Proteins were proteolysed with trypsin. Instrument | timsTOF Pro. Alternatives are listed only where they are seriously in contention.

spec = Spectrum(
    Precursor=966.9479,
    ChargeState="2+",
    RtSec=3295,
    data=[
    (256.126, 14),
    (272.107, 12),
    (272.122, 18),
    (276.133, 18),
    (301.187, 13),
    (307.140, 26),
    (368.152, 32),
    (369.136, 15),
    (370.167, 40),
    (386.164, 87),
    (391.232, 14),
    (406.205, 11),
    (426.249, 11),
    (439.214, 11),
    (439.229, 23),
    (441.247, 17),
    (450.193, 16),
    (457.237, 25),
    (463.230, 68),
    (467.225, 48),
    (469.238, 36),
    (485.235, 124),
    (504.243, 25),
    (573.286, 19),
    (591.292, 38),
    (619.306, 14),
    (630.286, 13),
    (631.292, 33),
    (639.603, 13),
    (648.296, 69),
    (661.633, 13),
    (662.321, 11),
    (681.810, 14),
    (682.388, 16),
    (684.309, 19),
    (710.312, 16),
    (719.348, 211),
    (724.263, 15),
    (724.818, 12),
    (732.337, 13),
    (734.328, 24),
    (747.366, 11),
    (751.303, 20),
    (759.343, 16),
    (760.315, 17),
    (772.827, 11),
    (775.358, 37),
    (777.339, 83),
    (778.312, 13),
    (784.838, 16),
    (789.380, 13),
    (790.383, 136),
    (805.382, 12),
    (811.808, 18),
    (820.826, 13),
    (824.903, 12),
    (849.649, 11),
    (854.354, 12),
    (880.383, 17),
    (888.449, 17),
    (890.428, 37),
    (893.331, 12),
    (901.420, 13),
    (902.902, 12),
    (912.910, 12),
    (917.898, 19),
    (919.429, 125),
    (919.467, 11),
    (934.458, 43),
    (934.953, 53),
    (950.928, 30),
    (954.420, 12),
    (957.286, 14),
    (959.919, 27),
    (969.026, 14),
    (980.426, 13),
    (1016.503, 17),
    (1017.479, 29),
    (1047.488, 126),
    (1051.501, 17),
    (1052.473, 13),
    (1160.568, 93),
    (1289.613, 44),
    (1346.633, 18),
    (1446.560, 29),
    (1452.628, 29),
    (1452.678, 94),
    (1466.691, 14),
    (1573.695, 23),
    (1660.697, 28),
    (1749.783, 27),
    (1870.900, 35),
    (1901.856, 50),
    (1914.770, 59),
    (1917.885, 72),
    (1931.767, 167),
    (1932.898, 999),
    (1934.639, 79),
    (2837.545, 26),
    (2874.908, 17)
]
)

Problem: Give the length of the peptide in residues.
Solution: It has 18 residues.

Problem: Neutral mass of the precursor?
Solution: 1931.881 Da = 2 × (m/z − 1.00728).

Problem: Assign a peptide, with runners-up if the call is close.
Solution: NTQNVSEIQEAGAQGVC[Carbamidomethyl]K
Conf.: 0.90
Close rivals: nothing close

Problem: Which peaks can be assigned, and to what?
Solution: 307.14 (y2), 406.21 (y3), 463.23 (y4), 591.29 (y5), 662.32 (y6), 719.35 (y7), 790.38 (y8), 919.43 (y9), 1047.49 (y10), 1160.57 (y11), 1289.61 (y12), 901.42 (y9-18), 1452.68 (b14-18), 1932.90 (prec), 386.16 (internal-QEAG)

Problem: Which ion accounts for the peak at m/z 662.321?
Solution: m/z 662.321 = y6; the last 6 residues (AQGVCK), charge 1+.

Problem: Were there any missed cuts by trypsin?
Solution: None were missed.

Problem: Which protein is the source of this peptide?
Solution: Vitellogenin B (VtgB, Q800N6, Salmo salar), residues 146 to 163.

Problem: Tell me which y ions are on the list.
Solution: y2, y3, y4, y5, y6, y7, y8, y9, y10, y11 and y12.